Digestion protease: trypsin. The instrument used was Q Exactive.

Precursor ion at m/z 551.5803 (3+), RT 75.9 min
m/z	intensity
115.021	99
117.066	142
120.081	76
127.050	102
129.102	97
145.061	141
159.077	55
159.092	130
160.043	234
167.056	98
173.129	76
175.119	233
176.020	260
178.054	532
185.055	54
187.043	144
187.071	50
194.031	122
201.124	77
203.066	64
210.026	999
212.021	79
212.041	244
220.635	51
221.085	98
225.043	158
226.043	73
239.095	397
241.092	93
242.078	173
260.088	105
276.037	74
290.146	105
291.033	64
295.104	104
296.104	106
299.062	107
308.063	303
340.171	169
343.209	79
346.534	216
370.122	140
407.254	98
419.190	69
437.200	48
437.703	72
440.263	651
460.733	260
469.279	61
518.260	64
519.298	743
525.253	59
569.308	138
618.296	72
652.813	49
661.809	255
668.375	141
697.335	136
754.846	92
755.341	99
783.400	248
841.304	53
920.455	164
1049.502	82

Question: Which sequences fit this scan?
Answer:
  GSDASWEHDVEPPAR, probability 99%

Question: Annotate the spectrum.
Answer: [(175.119, "y(1)"), (343.209, "y(3)"), (440.263, "y(4)"), (220.635, "y(4)++"), (569.308, "y(5)"), (668.375, "y(6)"), (783.400, "y(7)"), (920.455, "y(8)"), (460.733, "y(8)++"), (1049.502, "y(9)"), (525.253, "y(9)++"), (618.296, "y(10)++"), (661.809, "y(11)++"), (697.335, "y(12)++"), (754.846, "y(13)++"), (145.061, "b(2)"), (260.088, "b(3)"), (652.813, "y(11)-H2O++"), (127.050, "b(2)-H2O"), (242.078, "b(3)-H2O"), (117.066, "a(2)"), (159.092, "imm. W"), (755.341, "y(13)++ isotope")]

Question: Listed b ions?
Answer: b2 and b3.

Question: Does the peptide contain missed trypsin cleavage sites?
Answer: None.

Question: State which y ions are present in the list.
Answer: y1, y3, y4, y5, y6, y7, y8, y9, y10, y11, y12 and y13.